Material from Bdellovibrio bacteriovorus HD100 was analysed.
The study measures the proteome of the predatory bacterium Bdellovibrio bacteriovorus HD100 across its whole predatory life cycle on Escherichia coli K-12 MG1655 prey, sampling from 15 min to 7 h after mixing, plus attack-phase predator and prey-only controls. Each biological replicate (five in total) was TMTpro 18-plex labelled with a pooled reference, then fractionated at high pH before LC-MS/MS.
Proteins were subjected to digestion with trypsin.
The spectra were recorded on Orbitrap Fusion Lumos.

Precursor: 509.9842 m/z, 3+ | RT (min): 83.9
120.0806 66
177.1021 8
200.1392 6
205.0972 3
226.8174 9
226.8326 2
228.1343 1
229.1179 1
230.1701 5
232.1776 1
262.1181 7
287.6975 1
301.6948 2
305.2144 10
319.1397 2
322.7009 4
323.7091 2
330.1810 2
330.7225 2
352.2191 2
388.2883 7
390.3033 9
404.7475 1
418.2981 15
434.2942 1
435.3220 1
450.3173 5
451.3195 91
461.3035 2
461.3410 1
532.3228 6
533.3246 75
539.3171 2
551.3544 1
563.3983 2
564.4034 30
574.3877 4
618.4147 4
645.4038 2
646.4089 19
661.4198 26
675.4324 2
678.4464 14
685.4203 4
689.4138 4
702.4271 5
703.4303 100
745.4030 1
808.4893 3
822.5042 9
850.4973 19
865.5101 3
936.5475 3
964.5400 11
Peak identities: y1 (451.3195) | y2 (564.4034) | y3 (678.4464) | b1 (418.2981) | b2 (533.3246) | b3 (646.4089) | b4 (703.4303) | b5 (850.4973) | b6 (964.5400) | y1-NH3 (434.2942) | y3-NH3 (661.4198) | y4-NH3 (808.4893) | y4-NH3^2 (404.7475) | y5-NH3 (865.5101) | b4-H2O (685.4203) | a1 (390.3033) | a3 (618.4147) | a4 (675.4324) | a5 (822.5042) | a6 (936.5475) | int(GF-CO) (177.1021) | int(NL-CO) (200.1392) | int(GF) (205.0972) | int(NL) (228.1343) | int(DL) (229.1179) | int(FN) (262.1181) | int(GFN) (319.1397) | imm(F) (120.0806) | whole tag (305.2144)
Call: [+304.2071]-IDLGFNLK[+304.2071]
Certainty: 0.99
Mods: a TMTpro tag on the N-terminus and a TMTpro tag on K8; Mass error: -0.6 ppm; From protein: Putative cytochrome c biogenesis protein (Bd1604, Q6MMM2); Observed mass: 1526.931 Da; Residues whose order the peaks leave open: none